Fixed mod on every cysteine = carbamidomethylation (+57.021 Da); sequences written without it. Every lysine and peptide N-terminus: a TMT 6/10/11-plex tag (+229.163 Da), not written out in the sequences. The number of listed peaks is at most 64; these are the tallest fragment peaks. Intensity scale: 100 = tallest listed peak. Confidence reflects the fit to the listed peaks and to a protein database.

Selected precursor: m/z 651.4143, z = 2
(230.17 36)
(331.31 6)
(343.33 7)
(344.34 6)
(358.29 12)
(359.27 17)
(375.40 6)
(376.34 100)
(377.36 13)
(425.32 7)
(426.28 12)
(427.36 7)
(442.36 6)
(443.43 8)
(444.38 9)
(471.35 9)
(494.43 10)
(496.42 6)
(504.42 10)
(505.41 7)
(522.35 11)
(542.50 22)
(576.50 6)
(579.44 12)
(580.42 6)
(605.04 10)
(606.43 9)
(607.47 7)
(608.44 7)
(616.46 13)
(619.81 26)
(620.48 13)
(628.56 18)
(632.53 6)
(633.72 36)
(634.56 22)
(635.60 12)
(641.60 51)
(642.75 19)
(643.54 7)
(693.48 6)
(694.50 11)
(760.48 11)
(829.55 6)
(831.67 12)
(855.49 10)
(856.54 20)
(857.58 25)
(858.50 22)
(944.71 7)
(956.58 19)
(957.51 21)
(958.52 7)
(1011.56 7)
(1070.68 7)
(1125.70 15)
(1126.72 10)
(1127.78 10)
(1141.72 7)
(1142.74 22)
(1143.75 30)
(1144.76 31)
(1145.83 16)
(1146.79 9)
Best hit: QLAIAAEK 0.99
Elemental formula: C53[13C]8H106N12[15N]2O16; Theoretical neutral mass: 1300.8120 Da; Error: +1.5 ppm; Intensity explained: 23%; Bonds covered: 5 of 7; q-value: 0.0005; From protein: Exoribonuclease II (Synpcc7942_1124, Q31P65); Residues: 143-150; Species: Synechococcus elongatus; Precursor neutral mass: 1300.814 Da; Order not fixed by the main ion series: I4-A5, A6-E7
Fragment ions: 376.34 = y1, 576.50 = y3, 760.48 = y5, 831.67 = y6, 944.71 = y7, 471.35 = b2, 542.50 = b3, 359.27 = y1-NH3, 443.43 = a2, 358.29 = b1 or y1-H2O, 377.36 = y1 13C

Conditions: The sample material stems from Synechococcus elongatus PCC 7942 = FACHB-805. Sample conditions: strain: PCC 7942; time: dusk; extract: insoluble pellet fraction. Protein digestion was performed with trypsin. Mass spectrometer: Orbitrap Fusion Lumos. Fragmentation method: CID. The fragment scans are low resolution (about ±0.5 m/z).